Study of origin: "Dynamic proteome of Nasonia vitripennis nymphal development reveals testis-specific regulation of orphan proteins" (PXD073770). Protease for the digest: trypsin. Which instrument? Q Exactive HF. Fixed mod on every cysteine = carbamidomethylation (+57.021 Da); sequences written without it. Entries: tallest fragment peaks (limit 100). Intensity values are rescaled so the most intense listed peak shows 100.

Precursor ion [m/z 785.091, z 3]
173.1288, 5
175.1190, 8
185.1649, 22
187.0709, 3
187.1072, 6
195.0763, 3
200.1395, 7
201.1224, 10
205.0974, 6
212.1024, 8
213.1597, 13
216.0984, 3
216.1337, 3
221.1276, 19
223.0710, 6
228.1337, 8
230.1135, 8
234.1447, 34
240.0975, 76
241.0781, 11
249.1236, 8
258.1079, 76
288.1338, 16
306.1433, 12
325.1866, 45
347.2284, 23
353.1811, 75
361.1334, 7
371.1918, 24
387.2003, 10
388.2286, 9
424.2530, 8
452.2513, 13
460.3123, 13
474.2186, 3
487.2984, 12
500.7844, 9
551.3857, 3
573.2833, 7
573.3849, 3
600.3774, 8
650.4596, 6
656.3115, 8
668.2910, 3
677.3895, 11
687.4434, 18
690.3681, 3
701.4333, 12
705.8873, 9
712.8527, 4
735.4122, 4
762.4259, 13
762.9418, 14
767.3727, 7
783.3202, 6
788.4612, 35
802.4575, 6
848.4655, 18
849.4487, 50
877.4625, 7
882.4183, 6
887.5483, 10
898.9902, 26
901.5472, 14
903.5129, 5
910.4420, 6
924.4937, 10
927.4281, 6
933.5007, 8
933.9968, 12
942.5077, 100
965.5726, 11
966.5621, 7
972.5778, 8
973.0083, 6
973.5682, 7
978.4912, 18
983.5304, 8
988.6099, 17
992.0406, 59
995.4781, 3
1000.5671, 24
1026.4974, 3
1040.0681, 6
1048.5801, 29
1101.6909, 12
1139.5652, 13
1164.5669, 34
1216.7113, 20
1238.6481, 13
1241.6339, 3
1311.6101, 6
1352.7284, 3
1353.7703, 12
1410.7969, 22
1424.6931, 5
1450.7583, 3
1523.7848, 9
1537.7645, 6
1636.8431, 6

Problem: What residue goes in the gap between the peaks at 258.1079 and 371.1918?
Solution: The separation is 113.0839, consistent with leucine or isoleucine (L/I) at residue mass 113.0841.

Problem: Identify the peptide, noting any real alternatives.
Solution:
  EQIVSTGDIGHDLTTVNLLLSK | firm

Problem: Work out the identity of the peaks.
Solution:
ion	m/z
int TV-CO	173.1288
int IV-CO	185.1649
int VS	187.1072
int NL-CO	200.1395
int TV	201.1224
int IV	213.1597
y2-H2O+	216.1337
int NL	228.1337
a2+	230.1135
y2+	234.1447
b2-H2O+	240.0975
b2+	258.1079
y3+	347.2284
b3-H2O+	353.1811
int STGD	361.1334
b3+	371.1918
b4-H2O+	452.2513
y4+	460.3123
y12++	677.3895
y6+	687.4434
y16++	848.4655
b17-NH3++	882.4183
y8+	887.5483
y17++	898.9902
y18-H2O++	933.5007
y18-NH3++	933.9968
y18++	942.5077
y19-NH3++	983.5304
y9+	988.6099
y19++	992.0406
y20-NH3++	1040.0681
y20++	1048.5801
y10+	1101.6909
y11+	1216.7113
y12+	1353.7703
y13+	1410.7969
Probably mixed in: KPLVIVAEDIDGEALSTLVVNR [z=3] - y1+ 175.1190, y3+ 388.2286, y4+ 487.2984, y5+ 600.3774, b6+ 650.4596, y6+ 701.4333, y7+ 788.4612, y8+ 901.5472, y9+ 972.5778